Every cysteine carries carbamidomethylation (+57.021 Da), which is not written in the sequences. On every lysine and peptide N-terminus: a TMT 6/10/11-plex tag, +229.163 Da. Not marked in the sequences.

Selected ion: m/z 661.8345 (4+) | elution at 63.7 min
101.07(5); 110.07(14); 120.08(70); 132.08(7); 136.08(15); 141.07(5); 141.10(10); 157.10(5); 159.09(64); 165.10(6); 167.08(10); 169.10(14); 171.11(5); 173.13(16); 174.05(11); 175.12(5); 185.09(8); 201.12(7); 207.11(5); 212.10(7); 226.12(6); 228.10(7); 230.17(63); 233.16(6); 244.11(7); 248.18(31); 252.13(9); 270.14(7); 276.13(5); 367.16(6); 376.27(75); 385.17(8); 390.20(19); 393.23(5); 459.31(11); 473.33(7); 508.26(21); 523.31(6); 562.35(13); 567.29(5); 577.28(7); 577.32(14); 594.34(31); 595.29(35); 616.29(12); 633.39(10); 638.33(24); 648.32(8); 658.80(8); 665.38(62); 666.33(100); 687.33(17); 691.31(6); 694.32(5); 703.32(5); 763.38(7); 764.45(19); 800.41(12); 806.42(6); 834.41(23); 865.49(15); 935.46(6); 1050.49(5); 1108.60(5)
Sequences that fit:
#1 YDSAPATDGSGTALGWTVAW[+31.9898]K, 90%
Molecular formula: C113[13C]8H180N26[15N]2O38; Monoisotopic mass: 2643.3222 Da; Matched intensity: 66%; Source protein: Streptavidin (P22629); Residues: 84-104; Organism: Streptomyces avidinii; Order not fixed by the main ion series: G9-L14, G15-W16
Assignments: 136.08 [imm(Y)] | 141.10 [internal-AP-CO] | 159.09 [imm(W)] | 169.10 [internal-AP] | 171.11 [internal-LG] | 173.13 [internal-TV-CO] | 201.12 [internal-TV] | 230.17 [cleaved tag] | 244.11 [internal-GW] | 252.13 [internal-PAT-H2O] | 270.14 [internal-PAT] | 376.27 [y1] | 385.17 [internal-PATD] | 393.23 [b1] | 508.26 [b2] | 567.29 [a3] | 577.28 [b3-H2O] | 577.32 [y2-NH3] | 594.34 [y2] | 595.29 [b3] | 638.33 [a4] | 648.32 [b4-H2O] | 665.38 [y3] | 666.33 [b4] | 763.38 [b5] | 764.45 [y4] | 806.42 [a6] | 834.41 [b6] | 865.49 [y5] | 935.46 [b7] | 1050.49 [b8] | 1108.60 [y7]

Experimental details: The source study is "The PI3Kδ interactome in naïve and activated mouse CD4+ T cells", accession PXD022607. This one is from Mus musculus. Sample details: material: CD4+ T cell blasts; extract: streptavidin affinity purification; mixed: p110δ-AviTag vs control pull-down, unstimulated vs TCR-stimulated. The peptides come from proteins digested with trypsin. Acquired on Q Exactive Plus with HCD.